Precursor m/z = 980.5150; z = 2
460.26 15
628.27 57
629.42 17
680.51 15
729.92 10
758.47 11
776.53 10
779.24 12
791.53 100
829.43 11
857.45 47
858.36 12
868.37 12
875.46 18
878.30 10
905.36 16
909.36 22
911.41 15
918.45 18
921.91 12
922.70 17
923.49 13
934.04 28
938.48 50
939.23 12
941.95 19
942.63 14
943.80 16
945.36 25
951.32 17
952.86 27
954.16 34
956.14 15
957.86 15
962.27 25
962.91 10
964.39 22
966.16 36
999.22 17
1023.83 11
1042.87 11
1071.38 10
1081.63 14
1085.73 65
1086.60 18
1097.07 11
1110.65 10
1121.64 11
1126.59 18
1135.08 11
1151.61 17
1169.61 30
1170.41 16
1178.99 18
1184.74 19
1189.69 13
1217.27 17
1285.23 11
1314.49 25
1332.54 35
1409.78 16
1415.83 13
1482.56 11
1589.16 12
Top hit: VAYIVETVFFYPAPSTR
How sure: 0.90
Precursor error: +0.6 ppm; Order not shown by the fragments: V1-T7, P12-A13, P14-R17
Matched peaks: 460.26 (y_4+); 628.27 (y_6+); 629.42 (y_6+ isotope); 758.47 (b_7-H2O+); 776.53 (b_7+); 791.53 (y_7+); 857.45 (b_8-H2O+); 858.36 (b_8-H2O+ isotope); 875.46 (b_8+); 938.48 (y_8+); 1085.73 (y_9+); 1086.60 (y_9+ isotope); 1151.61 (b_10-H2O+); 1169.61 (b_10+); 1170.41 (b_10+ isotope); 1184.74 (y_10+); 1332.54 (b_11+)

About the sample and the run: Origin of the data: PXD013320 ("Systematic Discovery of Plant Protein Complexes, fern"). This sample is of Ceratopteris richardii origin. Native protein complexes of fern (Ceratopteris richardii) frond extract were separated by size exclusion chromatography to profile co-fractionating proteins. Runs are consecutive fractions of a single separation, with no treatment comparison. The enzyme used for digestion was trypsin. Run on Orbitrap Fusion. Fragment tolerance: 0.5 m/z.